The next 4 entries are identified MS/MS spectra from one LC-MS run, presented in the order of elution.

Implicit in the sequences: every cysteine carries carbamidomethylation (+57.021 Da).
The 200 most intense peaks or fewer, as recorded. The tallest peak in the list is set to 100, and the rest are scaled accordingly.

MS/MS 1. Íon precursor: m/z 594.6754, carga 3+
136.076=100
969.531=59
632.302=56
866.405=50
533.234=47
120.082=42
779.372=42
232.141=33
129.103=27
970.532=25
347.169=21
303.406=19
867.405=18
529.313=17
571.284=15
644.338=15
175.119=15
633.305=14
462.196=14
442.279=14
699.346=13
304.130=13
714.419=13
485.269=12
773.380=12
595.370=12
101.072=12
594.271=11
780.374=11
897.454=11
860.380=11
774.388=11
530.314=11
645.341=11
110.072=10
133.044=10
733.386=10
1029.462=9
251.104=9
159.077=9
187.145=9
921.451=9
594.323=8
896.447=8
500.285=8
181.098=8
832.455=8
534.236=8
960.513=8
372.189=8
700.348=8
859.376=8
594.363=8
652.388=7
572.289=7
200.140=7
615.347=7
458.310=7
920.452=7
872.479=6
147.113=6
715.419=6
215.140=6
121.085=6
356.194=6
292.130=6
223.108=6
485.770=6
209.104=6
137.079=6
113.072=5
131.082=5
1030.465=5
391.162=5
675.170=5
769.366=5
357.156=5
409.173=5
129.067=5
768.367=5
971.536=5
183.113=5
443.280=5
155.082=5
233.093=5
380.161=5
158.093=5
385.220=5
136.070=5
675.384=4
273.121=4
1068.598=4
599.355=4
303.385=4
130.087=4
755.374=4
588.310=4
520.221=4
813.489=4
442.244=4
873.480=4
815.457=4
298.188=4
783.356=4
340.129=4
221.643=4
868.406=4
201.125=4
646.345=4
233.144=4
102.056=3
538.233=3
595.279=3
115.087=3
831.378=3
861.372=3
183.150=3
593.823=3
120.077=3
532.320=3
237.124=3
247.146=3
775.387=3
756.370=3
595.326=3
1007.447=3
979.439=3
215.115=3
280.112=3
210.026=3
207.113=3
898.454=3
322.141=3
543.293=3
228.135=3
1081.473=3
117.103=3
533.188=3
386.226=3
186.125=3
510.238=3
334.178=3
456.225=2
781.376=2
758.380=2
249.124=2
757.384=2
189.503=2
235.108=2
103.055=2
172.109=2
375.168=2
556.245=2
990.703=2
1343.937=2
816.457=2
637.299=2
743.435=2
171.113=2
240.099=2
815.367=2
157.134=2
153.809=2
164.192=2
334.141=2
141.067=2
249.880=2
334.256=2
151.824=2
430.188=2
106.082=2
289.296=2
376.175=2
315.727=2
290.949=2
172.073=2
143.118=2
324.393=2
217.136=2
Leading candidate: TLKSGQVVPGYGHAVLR
Confidence in the match: 0.99
Elemental formula: C80H132N24O22 | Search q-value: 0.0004 | Order not fixed by the main ion series: T1-L2, K3-Q6, A14-L16
Interpreted peaks:
101.072 Imm-Q
110.072 Imm-H
136.076 Imm-Y
137.079 Imm-Y 13C
158.093 y1-NH3+
175.119 y1+
187.145 a2+
215.140 b2+
273.121 int SGQ
298.188 y5++
372.189 int SGQV
375.168 int PGYG
458.310 y4+
485.269 y9++
485.770 y9++ 13C
615.347 b6+
652.388 y6+
714.419 b7+
715.419 b7+ 13C
813.489 b8+
815.457 y7+
816.457 y7+ 13C
872.479 y8+
873.480 y8+ 13C
969.531 y9+
970.532 y9+ 13C
971.536 y9+ 13C2
1068.598 y10+
Further peaks fit a co-eluting peptide: RVEGEQCFEDSPIGR (3+, m/z 593.61): y2+ 232.141, b3+ 385.220, b4+ 442.244, y4+ 442.279, y5+ 529.313, b5+ 571.284, y6+ 644.338, b6+ 699.346, y7+ 773.380, b7+ 859.376, y8+ 920.452

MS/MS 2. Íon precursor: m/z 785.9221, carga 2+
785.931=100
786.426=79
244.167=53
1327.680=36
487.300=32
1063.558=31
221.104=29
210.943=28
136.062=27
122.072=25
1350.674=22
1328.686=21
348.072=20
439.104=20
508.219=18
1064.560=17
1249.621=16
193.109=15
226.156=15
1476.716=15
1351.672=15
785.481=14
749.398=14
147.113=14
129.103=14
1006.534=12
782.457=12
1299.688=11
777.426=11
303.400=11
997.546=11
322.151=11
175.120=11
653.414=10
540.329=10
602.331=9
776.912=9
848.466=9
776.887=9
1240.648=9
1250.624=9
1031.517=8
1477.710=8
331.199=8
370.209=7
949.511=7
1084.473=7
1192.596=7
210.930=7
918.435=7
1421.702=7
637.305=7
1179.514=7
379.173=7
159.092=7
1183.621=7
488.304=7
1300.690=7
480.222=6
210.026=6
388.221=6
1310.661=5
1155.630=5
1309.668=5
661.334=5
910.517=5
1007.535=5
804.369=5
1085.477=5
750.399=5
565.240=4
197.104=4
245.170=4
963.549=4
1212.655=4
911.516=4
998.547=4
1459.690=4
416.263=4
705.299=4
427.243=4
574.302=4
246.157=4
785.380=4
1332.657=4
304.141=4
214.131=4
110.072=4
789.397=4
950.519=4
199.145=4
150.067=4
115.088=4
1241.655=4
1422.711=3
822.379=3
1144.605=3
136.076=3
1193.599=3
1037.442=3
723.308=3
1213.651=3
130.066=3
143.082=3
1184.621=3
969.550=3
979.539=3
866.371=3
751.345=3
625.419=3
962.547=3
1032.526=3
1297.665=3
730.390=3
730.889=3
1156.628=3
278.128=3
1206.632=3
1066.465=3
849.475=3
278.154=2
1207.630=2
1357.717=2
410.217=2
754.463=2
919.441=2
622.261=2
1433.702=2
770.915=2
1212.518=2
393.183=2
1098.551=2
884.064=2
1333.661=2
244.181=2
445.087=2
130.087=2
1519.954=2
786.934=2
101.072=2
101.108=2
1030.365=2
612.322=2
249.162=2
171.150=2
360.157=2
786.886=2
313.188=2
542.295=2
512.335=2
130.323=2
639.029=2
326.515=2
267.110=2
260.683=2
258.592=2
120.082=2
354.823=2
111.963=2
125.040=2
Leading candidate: GRNVIIEQSWGSPK
Confidence in the match: 0.99
Elemental formula: C69H111N21O21 | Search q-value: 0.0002 | Order not fixed by the main ion series: G1-R2, N3-V4
Interpreted peaks:
101.072 Imm-Q
101.108 Imm-K
129.103 y1-H2O+
130.087 y1-NH3+
147.113 y1+
159.092 Imm-W
197.104 b2-NH3+
214.131 b2+
226.156 y2-H2O+
244.167 y2+
245.170 y2+ 13C
313.188 y3-H2O+
331.199 y3+
370.209 y4-H2O+
388.221 y4+
410.217 b4-NH3+
427.243 b4+
512.335 a5+
540.329 b5+
574.302 y5+
625.419 a6+
653.414 b6+
661.334 y6+
754.463 a7+
776.912 precursor-H2O++
782.457 b7+
789.397 y7+
910.517 b8+
911.516 b8+ 13C
918.435 y8+
919.441 y8+ 13C
969.550 a9+
979.539 b9-H2O+
997.546 b9+
998.547 b9+ 13C
1031.517 y9+
1032.526 y9+ 13C
1144.605 y10+
1155.630 a10+
1156.628 a10+ 13C
1183.621 b10+
1184.621 b10+ 13C
1212.655 a11+
1213.651 a11+ 13C
1240.648 b11+
1241.655 b11+ 13C
1299.688 a12+
1300.690 a12+ 13C
1309.668 b12-H2O+
1310.661 b12-NH3+
1327.680 b12+
1328.686 b12+ 13C
1357.717 y12+

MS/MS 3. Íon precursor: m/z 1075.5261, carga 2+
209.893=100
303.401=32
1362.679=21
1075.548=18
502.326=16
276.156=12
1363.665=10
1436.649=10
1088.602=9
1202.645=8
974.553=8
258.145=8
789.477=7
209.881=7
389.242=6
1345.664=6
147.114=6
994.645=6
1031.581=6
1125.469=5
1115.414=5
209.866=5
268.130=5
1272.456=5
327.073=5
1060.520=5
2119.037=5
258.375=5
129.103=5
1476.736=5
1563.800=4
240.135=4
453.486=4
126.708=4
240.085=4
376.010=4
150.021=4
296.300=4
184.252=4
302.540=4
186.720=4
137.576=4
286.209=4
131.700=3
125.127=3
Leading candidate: GELGCASICNGGGGASSILIEK
Confidence in the match: 0.90
Elemental formula: C87H148N26O33S2 | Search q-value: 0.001 | Order not fixed by the main ion series: G1-I8, G13-A15, S16-I18
Interpreted peaks:
129.103 y1-H2O+
147.114 y1+
258.145 y2-H2O+
276.156 y2+
389.242 y3+
502.326 y4+
789.477 y7+
974.553 y10+
1031.581 y11+
1088.602 y12+
1202.645 y13+
1362.679 y14+

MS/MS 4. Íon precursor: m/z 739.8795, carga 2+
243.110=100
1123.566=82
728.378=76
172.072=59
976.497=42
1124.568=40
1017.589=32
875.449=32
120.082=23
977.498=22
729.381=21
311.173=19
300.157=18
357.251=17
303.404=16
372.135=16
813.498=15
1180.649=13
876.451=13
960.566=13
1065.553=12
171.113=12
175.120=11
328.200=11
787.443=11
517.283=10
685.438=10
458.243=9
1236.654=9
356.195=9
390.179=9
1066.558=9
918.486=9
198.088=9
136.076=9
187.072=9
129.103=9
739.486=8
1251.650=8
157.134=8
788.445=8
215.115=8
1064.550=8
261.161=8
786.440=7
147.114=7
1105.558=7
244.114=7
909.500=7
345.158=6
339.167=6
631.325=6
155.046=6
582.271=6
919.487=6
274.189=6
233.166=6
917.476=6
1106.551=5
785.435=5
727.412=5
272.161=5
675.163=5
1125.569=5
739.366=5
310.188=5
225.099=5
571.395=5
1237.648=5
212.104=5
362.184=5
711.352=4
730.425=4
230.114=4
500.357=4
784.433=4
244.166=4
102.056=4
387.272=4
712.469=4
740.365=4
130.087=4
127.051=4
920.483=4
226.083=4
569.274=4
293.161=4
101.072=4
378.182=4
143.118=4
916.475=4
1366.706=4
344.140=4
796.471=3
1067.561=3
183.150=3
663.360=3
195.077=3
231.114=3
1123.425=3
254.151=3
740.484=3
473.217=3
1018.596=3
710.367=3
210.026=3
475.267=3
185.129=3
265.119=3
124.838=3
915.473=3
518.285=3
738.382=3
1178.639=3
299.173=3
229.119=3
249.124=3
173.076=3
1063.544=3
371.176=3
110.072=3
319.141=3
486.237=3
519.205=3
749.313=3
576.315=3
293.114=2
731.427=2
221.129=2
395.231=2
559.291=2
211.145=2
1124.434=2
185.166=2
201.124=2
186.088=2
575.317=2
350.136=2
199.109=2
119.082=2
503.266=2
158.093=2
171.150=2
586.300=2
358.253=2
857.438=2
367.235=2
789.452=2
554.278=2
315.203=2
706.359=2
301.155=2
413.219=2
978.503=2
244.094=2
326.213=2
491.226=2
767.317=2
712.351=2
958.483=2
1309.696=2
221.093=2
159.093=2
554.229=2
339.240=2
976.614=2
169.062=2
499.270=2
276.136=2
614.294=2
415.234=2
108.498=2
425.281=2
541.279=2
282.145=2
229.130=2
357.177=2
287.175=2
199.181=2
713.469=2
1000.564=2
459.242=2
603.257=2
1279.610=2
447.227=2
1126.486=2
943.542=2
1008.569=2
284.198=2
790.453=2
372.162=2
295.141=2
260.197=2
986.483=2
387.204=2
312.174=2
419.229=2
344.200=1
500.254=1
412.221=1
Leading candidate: GNAIFTFPNCPIK
Confidence in the match: 0.99
Elemental formula: C68H103N17O18S | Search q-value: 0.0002 | Order not fixed by the main ion series: G1-N2
Interpreted peaks:
120.082 Imm-F
129.103 y1-H2O+
130.087 y1-NH3+
147.114 y1+
155.046 b2-NH3+
157.134 int AI-CO
158.093 int NA-CO
172.072 b2+
173.076 b2+ 13C
183.150 int PI-CO
185.129 int AI
186.088 int NA
211.145 int PI
212.104 int PN
215.115 a3+
221.129 int FT-CO
225.099 b3-H2O+
226.083 b3-NH3+
231.114 int FT-H2O
233.166 int IF-CO
243.110 b3+
244.114 b3+ 13C
249.124 int FT
260.197 y2+
261.161 int IF
299.173 int NAI
328.200 a4+
339.167 b4-NH3+
339.240 y3-H2O+
356.195 b4+
357.251 y3+
358.253 y3+ 13C
371.176 int CPI
372.135 int PNC
475.267 a5+
486.237 b5-NH3+
499.270 y4-H2O+
500.254 y4-NH3+
503.266 b5+
517.283 y4+
518.285 y4+ 13C
519.205 int FPNC
582.271 int PNCPI
586.300 b6-H2O+
614.294 y5-NH3+
631.325 y5+
711.352 y6-NH3+
712.351 y6-NH3+ 13C
728.378 y6+
729.381 y6+ 13C
875.449 y7+
876.451 y7+ 13C
958.483 y8-H2O+
976.497 y8+
977.498 y8+ 13C
978.503 y8+ 13C2
1105.558 y9-H2O+
1123.566 y9+
1124.568 y9+ 13C
1125.569 y9+ 13C2
1236.654 y10+
1237.648 y10+ 13C
Further peaks fit a co-eluting peptide: LGEYGFQNALIVR (2+, m/z 740.41): b2+ 171.113, y1+ 175.120, y2+ 274.189, b3+ 300.157, y3+ 387.272, y4+ 500.357, y5+ 571.395, y6+ 685.438, y7+ 813.498, y8+ 960.566, y9+ 1017.589, y10+ 1180.649, y11+ 1309.696

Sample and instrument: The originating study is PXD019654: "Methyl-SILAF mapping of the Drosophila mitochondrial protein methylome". The sample was prepared from Drosophila melanogaster. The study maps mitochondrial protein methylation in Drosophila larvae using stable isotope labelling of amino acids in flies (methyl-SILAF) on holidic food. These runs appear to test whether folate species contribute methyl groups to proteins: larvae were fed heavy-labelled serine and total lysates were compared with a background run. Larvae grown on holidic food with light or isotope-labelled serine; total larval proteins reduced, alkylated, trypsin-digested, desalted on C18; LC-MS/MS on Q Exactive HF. The proteins underwent trypsin digestion. Note that fragmentation was by HCD.